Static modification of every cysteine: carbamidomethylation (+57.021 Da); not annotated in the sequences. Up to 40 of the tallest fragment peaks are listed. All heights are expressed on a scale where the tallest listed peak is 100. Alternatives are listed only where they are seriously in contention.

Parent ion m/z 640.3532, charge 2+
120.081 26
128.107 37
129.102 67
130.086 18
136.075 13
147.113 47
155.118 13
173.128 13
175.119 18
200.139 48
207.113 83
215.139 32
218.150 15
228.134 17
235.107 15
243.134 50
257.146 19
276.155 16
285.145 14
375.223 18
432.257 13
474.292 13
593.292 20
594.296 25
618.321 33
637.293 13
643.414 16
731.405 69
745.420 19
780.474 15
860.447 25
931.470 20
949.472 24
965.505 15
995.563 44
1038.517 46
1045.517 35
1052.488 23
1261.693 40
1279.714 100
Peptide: (ac)-LESQHLAQIAK
Confidence: good
Modifications: acetylation on the N-terminus; Elemental formula: C56H94N16O18; Calculated monoisotopic mass: 1278.6932 Da; Mass error: -1.1 ppm; Intensity explained: 34%; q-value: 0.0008; Measured neutral mass: 1278.692 Da
Interpreted peaks:
a1: 128.107
y1-18: 129.102
y1-17: 130.086
y1: 147.113
y2-18: 200.139
y2: 218.150
a2: 257.146
b2: 285.145
b5: 637.293
y6: 643.414
y7: 780.474
b8-18: 931.470
b8: 949.472
y9: 995.563

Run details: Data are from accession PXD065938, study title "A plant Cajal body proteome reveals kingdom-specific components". The biological material was derived from Nicotiana benthamiana. Conditions of this sample: material: leaf nuclear fractions and isolated Cajal bodies; extract: fluorescence-activated sorted nuclei and particles, crosslink reversed; method: label-free, Orbitrap Exploris 480, top20 HCD; pooled peak list. Proteins were proteolysed with trypsin. Peaks come from MaxQuant's processed lists, in which most multiply charged fragments are given as 1+.